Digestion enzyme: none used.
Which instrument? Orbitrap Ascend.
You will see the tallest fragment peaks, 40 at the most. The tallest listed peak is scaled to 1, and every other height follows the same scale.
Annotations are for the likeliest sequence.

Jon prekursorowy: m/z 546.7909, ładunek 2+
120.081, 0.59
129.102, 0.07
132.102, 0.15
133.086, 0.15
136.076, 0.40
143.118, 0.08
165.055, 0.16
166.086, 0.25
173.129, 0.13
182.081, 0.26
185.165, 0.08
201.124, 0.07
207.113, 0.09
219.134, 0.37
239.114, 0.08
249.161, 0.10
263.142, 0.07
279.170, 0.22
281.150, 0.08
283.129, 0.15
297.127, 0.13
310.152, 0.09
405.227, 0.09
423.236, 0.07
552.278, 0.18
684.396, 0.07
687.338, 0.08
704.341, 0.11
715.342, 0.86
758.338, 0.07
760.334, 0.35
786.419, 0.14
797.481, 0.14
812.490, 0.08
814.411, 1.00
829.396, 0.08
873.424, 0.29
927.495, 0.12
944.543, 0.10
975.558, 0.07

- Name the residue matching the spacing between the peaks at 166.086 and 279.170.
  The peaks are 113.084 apart, matching leucine or isoleucine (L/I) with residue mass 113.084.

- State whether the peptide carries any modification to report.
  The answer is no.

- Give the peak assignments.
  b7 at 814.411; b6 at 715.342; imm. F at 120.081; imm. Y at 136.076; y1 at 166.086; y2 at 279.170; b5 at 552.278; a7 at 786.419; b8 at 927.495; b4-H2O at 405.227; b3 at 310.152; b2 at 239.114; b4 at 423.236

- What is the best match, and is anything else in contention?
  THALEYVLF (confident)

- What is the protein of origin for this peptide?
  BRISC complex subunit Abraxas 2 (ABRAXAS2, Q15018), residues 140 to 148.

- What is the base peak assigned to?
  At m/z 814.411: b7, corresponding to the first 7 residues (THALEYV), charge 1+.

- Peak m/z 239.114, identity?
  What appears at m/z 239.114 is b2, namely the first 2 residues (TH), charge 1+.